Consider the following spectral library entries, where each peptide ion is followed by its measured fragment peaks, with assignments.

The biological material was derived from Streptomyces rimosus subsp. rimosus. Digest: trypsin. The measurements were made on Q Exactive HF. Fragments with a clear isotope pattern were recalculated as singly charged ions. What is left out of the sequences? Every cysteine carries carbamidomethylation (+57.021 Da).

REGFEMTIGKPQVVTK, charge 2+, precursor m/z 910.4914
129.102 [1.81] [y1-H2O]
147.112 [1.33] [y1]
169.133 [1.03]
175.119 [1.81]
185.093 [2.36]
191.087 [2.50]
210.026 [2.67]
226.119 [6.44]
248.161 [1.53] [y2]
256.127 [1.27]
263.140 [8.38]
325.188 [4.38] [internal PQV]
347.231 [1.56] [y3]
424.256 [2.46] [internal PQVV]
426.236 [5.46]
446.300 [1.86] [y4]
478.267 [1.55]
609.376 [1.45]
619.292 [1.55] [b5]
671.413 [7.42] [y6]
679.337 [1.15] [b12-NH3^2+]
680.831 [1.84]
681.320 [4.07]
729.357 [1.06]
737.381 [3.76] [b13^2+]
750.329 [1.89] [b6]
772.917 [2.04]
778.910 [1.00]
846.431 [2.46]
846.952 [1.29]
851.382 [1.65] [b7]
856.529 [1.24] [y8]
892.442 [2.20]
936.470 [1.84] [a8]
964.460 [6.92] [b8]
1021.481 [3.86] [b9]
1038.507 [5.42]
1149.575 [17.46] [b10]
1232.599 [1.61]
1248.648 [3.18]
1264.665 [2.14]
1361.659 [1.48]
1374.694 [1.53] [b12]
1445.762 [5.78] [a13]
1473.762 [1.11] [b13]
1529.773 [1.02]
1557.781 [1.07]
1572.823 [5.66] [b14]
1655.862 [2.06] [b15-H2O]
1673.875 [1.51] [b15]
1775.946 [1.34]
1801.964 [8.27]
1819.970 [100.00]
Probability: 99%

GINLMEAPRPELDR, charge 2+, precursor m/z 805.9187
143.118 [1.53] [a2]
171.113 [1.34] [b2]
175.120 [10.72] [y1]
285.157 [4.07] [b3]
288.204 [2.13]
398.240 [1.52] [b4]
403.231 [1.91] [y3]
629.325 [2.24] [y5]
865.455 [3.09] [y7-NH3]
882.482 [1.05] [y7]
936.494 [1.86] [y8-NH3]
953.519 [4.61] [y8]
982.518 [1.01] [b9]
1065.535 [2.54] [y9-NH3]
1133.624 [1.22]
1196.579 [2.44] [y10-NH3]
1208.607 [1.78] [b11]
1436.724 [7.88] [b13]
1440.728 [1.30] [y12]
1575.798 [1.82]
1592.821 [2.59]
1610.836 [100.00] [precursor]
Probability: 99%

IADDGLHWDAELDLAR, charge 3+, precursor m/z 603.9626
127.087 [31.00]
129.103 [49.31]
130.065 [9.16]
130.087 [43.11]
136.076 [100.00]
147.113 [52.57]
155.082 [78.08]
157.134 [24.96] [a2]
159.092 [76.90] [W immonium]
166.061 [8.85]
169.134 [32.38]
175.119 [34.06] [y1]
183.149 [7.68]
185.091 [9.68]
185.128 [9.91] [b2]
185.164 [13.60]
191.088 [17.93]
197.129 [16.00]
198.148 [13.09]
199.179 [7.88]
201.123 [7.94]
204.135 [20.04]
213.087 [25.67]
235.144 [8.17]
237.124 [7.67]
239.114 [10.08]
240.134 [12.59]
251.150 [13.18]
256.130 [8.14]
258.146 [34.55]
263.139 [13.57]
276.157 [17.82]
284.125 [89.39]
303.141 [16.30]
316.130 [12.98]
322.156 [22.51]
324.145 [7.66]
345.154 [7.95]
350.151 [28.87]
359.239 [17.72] [y3]
368.232 [7.90]
372.167 [9.58]
373.152 [46.20] [internal WDA]
390.179 [12.64]
407.207 [34.03]
442.209 [14.01]
449.219 [16.66]
455.708 [7.80]
470.204 [21.25]
473.214 [7.60]
475.724 [16.88]
478.243 [9.22]
484.728 [28.53]
491.745 [8.06]
492.236 [7.78]
496.240 [21.30]
504.214 [7.64]
532.267 [22.27]
536.218 [15.91]
542.270 [11.35]
558.338 [10.30]
567.280 [37.44] [b6-H2O]
576.346 [14.81]
586.338 [49.80]
590.804 [9.79]
633.266 [41.95]
635.282 [11.66]
656.362 [10.92]
672.337 [15.82]
693.301 [7.64]
698.359 [10.74] [y12^2+]
702.458 [8.46]
704.341 [16.45] [b7-H2O]
730.342 [45.56]
732.339 [40.47]
742.390 [9.96]
765.380 [8.07]
787.436 [12.56] [y7]
822.346 [11.83]
831.390 [91.56]
845.428 [14.78]
879.491 [7.79]
902.466 [28.53] [y8]
903.457 [14.20]
905.461 [8.76]
950.442 [21.54]
968.451 [88.55]
994.502 [16.36]
1063.526 [12.30]
1081.535 [58.54]
1088.539 [67.37] [y9]
1109.606 [7.89]
1180.605 [24.33]
1225.602 [45.04] [y10]
1343.659 [14.66]
1368.736 [19.97]
1510.731 [26.38] [y13]
1625.754 [26.97] [y14]
1696.802 [43.76] [y15]
1715.825 [17.41]
Probability: 99%

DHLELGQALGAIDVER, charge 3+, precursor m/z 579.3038
120.080 [9.44]
129.064 [5.99]
129.102 [7.36]
130.085 [4.35]
131.082 [7.78]
136.074 [7.52]
143.117 [2.93]
147.113 [8.89]
155.080 [2.92]
157.097 [3.32]
157.132 [6.20]
158.091 [3.25] [y1-NH3]
159.075 [11.94]
159.090 [4.23]
167.080 [2.95]
171.111 [4.96]
173.091 [2.46]
173.127 [4.23]
175.119 [23.24] [y1]
183.112 [3.47]
183.150 [10.58]
185.093 [6.97]
185.127 [5.01]
186.086 [3.94]
191.088 [9.24]
199.181 [14.41]
200.101 [2.53]
201.085 [3.72]
201.124 [11.17]
202.081 [3.12]
203.101 [2.87]
216.620 [2.76]
227.101 [3.07]
227.139 [7.60]
227.175 [7.33]
228.134 [4.17]
229.119 [7.28]
242.148 [4.26] [internal ALG]
243.133 [3.07]
244.164 [3.05]
253.093 [11.23] [b2]
254.148 [4.69]
263.137 [10.29]
272.160 [40.15]
280.165 [3.49]
287.133 [3.21] [y2-NH3]
303.203 [9.96]
304.168 [2.77]
307.693 [8.57]
333.164 [2.74] [b6^2+]
341.218 [2.72]
357.174 [5.35]
357.248 [2.49]
366.178 [9.12] [b3]
367.234 [2.74]
385.245 [10.37]
397.194 [3.26] [b7^2+]
398.166 [7.55]
403.231 [24.84] [y3]
418.170 [3.71]
418.223 [2.72]
432.235 [33.13]
432.712 [4.19] [b8^2+]
472.252 [3.04]
475.786 [3.93]
495.219 [17.05] [b4]
518.258 [25.11] [y4]
549.270 [4.43]
561.276 [7.42]
562.258 [2.63]
570.294 [3.13]
570.804 [2.44]
588.334 [18.03]
608.305 [16.43] [b5]
614.368 [4.85]
616.361 [3.30]
624.369 [2.63]
631.340 [18.06] [y5]
642.376 [6.74]
659.374 [40.35]
665.325 [14.75] [b6]
682.355 [7.32]
687.396 [5.00]
702.382 [11.85] [y6]
742.414 [3.08] [y14^2+]
759.400 [100.00] [y7]
770.433 [8.41]
772.457 [52.82]
793.383 [29.90] [b7]
816.439 [5.84]
847.392 [3.42] [b8-NH3]
864.422 [36.92] [b8]
872.491 [7.28] [y8]
873.480 [3.79]
885.542 [14.53]
886.532 [5.04]
943.507 [7.92]
950.564 [10.91]
998.622 [2.89]
1247.734 [2.93]
Probability: 99%

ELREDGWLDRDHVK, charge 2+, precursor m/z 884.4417
129.101 [1.18] [y1-H2O]
175.119 [1.86]
191.095 [1.12]
383.241 [2.45] [y3]
399.236 [1.24] [b3]
462.237 [2.06]
643.307 [8.45] [b5]
654.370 [4.26] [y5]
797.385 [1.06]
804.441 [17.55]
812.386 [1.13]
819.923 [4.48] [y13^2+]
821.394 [2.19]
866.371 [3.83]
866.930 [3.05]
867.420 [2.87]
876.933 [1.49]
1114.515 [4.59] [b9]
1125.580 [7.46] [y9]
1385.649 [8.12] [b11]
1505.676 [1.78] [b12-NH3]
1522.703 [1.71] [b12]
1621.777 [6.74] [b13]
1639.793 [16.81]
1749.863 [38.62]
1767.876 [100.00] [precursor]
Probability: 99%